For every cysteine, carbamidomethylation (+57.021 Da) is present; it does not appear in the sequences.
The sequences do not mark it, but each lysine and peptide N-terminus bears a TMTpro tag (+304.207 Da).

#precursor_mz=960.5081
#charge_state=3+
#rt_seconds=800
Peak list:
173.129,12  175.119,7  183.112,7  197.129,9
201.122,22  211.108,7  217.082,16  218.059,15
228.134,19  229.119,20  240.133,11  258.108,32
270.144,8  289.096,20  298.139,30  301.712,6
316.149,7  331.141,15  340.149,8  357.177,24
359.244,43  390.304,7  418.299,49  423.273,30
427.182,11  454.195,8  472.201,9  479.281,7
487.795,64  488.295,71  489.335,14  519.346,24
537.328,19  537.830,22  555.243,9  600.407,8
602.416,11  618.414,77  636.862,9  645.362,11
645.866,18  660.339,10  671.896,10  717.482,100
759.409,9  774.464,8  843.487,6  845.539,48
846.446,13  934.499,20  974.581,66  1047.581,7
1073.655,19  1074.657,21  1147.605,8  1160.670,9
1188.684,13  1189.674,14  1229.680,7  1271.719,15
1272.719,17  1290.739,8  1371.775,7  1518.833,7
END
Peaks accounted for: 175.119 y1 +R, 660.339 y6, 759.409 y7 +V, 846.446 y8 +S, 1147.605 y11 +STI, 418.299 b1 +I, 489.335 b2 +A, 602.416 b3 +I, 774.464 b5 +GD, 934.499 b6 +C, 1047.581 b7 +I, 1160.670 b8 +L, 1229.680 b9-H2O, 390.304 a1
Likeliest peptide: IAIGDCILSINEESTISVTNAQAR
P(correct): 90%
Mods: only the fixed ones; Molecular formula: C115[13C]7H208N32[15N]2O43S; Monoisotopic mass: 2878.5031 Da; Intensity explained: 14%; Cleavages seen: 12 of 23; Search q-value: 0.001; From protein: Multiple PDZ domain protein (MPDZ, O75970); Species: Homo sapiens; Observed mass: 2878.502 Da; Residues the ladder does not order: G4-D5, S9-E13, S14-I16, T19-A23

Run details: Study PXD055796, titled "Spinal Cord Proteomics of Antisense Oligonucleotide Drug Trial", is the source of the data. The sample was taken from Homo sapiens. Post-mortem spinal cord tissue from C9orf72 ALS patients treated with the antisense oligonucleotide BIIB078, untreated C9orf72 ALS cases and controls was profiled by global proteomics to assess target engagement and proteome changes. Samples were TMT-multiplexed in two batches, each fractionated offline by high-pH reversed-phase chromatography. Sample details: run type: fraction series; material: spinal cord tissue; extract: high-pH reversed-phase peptide fraction; fraction: 86. Digestion: trypsin. Note that the data were acquired on Orbitrap Astral with HCD fragmentation.